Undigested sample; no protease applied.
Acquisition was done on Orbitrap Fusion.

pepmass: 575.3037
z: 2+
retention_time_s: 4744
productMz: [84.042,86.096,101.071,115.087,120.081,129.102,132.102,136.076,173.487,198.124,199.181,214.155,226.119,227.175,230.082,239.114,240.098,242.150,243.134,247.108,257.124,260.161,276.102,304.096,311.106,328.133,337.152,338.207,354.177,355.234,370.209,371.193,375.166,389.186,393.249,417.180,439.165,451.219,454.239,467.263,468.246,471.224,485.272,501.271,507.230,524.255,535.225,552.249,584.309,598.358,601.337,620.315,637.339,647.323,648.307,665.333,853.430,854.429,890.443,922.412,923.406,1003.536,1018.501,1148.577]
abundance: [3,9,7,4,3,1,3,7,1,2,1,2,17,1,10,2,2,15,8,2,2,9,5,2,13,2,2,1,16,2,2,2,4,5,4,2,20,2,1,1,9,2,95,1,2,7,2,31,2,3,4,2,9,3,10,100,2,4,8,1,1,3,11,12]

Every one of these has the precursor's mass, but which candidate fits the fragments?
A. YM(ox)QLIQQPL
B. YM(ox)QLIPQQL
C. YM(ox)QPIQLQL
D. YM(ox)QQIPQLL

Answer: B
b and y ion matches: 8 for A, 10 for B, 6 for C and 4 for D.

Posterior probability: 99%
Matched peaks:
y1: 132.102
y2: 260.161
y4: 485.272
y5: 598.358
b2: 311.106
b3: 439.165
b4: 552.249
b5: 665.333
b7: 890.443
b8: 1018.501
y2-H2O: 242.150
y2-NH3: 243.134
y3-H2O: 370.209
y3-NH3: 371.193
y4-H2O: 467.263
y4-NH3: 468.246
b2-CH4SO: 247.108
b3-CH4SO: 375.166
b4-NH3: 535.225
b5-CH4SO: 601.337
b5-H2O: 647.323
b5-NH3: 648.307
a4: 524.255
a5: 637.339
internal-PQ-CO: 198.124
internal-LI-CO: 199.181
internal-PQ: 226.119
internal-LI: 227.175
internal-QQ: 257.124
internal-M(ox)Q: 276.102
internal-PQQ: 354.177
internal-QLI: 355.234
internal-M(ox)QL: 389.186
imm(L/I): 86.096
imm(Q): 101.071
imm(Y): 136.076